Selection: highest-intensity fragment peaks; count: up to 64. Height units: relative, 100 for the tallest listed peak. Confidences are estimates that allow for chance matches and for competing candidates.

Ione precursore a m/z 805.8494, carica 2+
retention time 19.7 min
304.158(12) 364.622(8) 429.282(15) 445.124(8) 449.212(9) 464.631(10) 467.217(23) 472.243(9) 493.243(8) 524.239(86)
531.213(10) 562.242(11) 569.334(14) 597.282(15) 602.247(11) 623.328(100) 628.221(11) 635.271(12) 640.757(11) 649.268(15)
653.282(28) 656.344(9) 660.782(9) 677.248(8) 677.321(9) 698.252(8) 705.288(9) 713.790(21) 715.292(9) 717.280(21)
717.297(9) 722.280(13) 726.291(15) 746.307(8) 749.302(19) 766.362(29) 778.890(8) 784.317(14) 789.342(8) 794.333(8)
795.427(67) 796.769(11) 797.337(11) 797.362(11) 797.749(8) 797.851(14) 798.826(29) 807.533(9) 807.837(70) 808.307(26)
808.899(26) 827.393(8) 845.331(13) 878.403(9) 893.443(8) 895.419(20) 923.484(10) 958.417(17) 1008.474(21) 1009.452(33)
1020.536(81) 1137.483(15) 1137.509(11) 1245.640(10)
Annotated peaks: 304.158 -> y2 | 467.217 -> y3 | 524.239 -> y4 | 653.282 -> y5 | 766.362 -> y6 | 1009.452 -> y8 | 1137.509 -> y9 | 649.268 -> y10^2 | 713.790 -> y11^2 | 749.302 -> y12^2 | 602.247 -> b5 | 717.280 -> b6 | 845.331 -> b7 | 958.417 -> b8 | 449.212 -> y3-H2O | 635.271 -> y5-H2O | 640.757 -> y10-NH3^2 | 797.337 -> parent-NH3^2
Proposed peptide: LAEC[Carbamidomethyl]QDQLQ[Deamidated]GYER, probability 0.99
PTMs: carbamidomethylation on C4 and deamidation on Q9; Molecular formula: C66H103N19O26S; Mass error: -12.4 ppm; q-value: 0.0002; Measured neutral mass: 1609.684 Da; Order not shown by the fragments: E12-R13

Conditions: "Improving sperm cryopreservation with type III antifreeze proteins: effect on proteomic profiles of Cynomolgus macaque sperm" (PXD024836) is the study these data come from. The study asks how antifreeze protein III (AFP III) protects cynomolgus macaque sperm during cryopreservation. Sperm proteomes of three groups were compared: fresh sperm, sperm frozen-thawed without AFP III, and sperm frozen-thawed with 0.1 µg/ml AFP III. The protein sample was treated with trypsin for digestion. Note that the instrument was timsTOF Pro.